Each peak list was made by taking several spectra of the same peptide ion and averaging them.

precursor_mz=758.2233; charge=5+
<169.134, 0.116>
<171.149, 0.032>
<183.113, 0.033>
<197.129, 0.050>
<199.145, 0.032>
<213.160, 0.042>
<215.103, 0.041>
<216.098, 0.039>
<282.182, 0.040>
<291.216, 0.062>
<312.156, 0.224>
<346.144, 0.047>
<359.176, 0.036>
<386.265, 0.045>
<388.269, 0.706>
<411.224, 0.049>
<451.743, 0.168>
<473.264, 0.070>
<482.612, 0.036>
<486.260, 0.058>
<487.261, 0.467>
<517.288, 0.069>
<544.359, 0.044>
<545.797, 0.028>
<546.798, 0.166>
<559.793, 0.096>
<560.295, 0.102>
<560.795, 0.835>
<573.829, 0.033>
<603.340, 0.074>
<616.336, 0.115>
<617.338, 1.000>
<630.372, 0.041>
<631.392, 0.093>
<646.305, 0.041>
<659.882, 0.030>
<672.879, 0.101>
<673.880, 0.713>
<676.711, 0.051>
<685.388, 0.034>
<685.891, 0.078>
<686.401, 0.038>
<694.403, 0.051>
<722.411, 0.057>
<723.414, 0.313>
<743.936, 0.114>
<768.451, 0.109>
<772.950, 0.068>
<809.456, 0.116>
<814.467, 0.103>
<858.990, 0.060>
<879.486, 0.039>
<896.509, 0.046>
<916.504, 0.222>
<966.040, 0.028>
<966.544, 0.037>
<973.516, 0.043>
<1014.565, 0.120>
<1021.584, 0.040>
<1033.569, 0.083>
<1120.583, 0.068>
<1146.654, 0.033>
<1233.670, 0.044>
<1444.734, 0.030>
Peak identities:
- y1, 291.216
- y2, 388.269
- y4, 544.359
- y5, 631.392
- y6, 768.451
- y7, 896.509
- y8, 1033.569
- y8(2+), 517.288
- y9, 1146.654
- y9(2+), 573.829
- y10(2+), 630.372
- y11(2+), 694.403
- y12(2+), 743.936
- y13(2+), 809.456
- y14(2+), 858.990
- y15(2+), 916.504
- y16(2+), 966.040
- y17(2+), 1014.565
- y17(3+), 676.711
- b5(2+), 451.743
- b6, 973.516
- b6(2+), 487.261
- b7, 1120.583
- b7(2+), 560.795
- b8, 1233.670
- b8(2+), 617.338
- b9(2+), 673.880
- b10(2+), 723.414
- b11(2+), 772.950
- y7-NH3, 879.486
- y11-NH3(2+), 685.891
- int(PV-CO), 169.134
- int(VV-CO), 171.149
- int(PV), 197.129
- int(VV), 199.145
- int(IV), 213.160
- int(VD), 215.103
- int(TN), 216.098
- int(PVD), 312.156
- int(DVM), 346.144
- int(MVQ), 359.176
- int(PVDV), 411.224
- y11-NH3(2+) iso1, 686.401
- y16(2+) iso1, 966.544
Shortlist:
  [iTRAQ4plex]-K[iTRAQ4plex]NC[Carbamidomethyl]PNAFIIVVTNPVDVMVQLLHQHSGVPK[iTRAQ4plex] | confident, 99%
Mods: an iTRAQ 4-plex tag on the N-terminus, an iTRAQ 4-plex tag on K1, carbamidomethylation on C3 and an iTRAQ 4-plex tag on K30; Chemical formula: C162[13C]9H280N45[15N]3O44S2; Calculated mass: 3786.0802 Da; Explained intensity: 84%; Bonds covered: 23 of 29; Order taken from the database: K1-N5, T12-N13, G27-V28

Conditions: Taxonomy: Plasmodium falciparum. MS/MS fragmentation: HCD.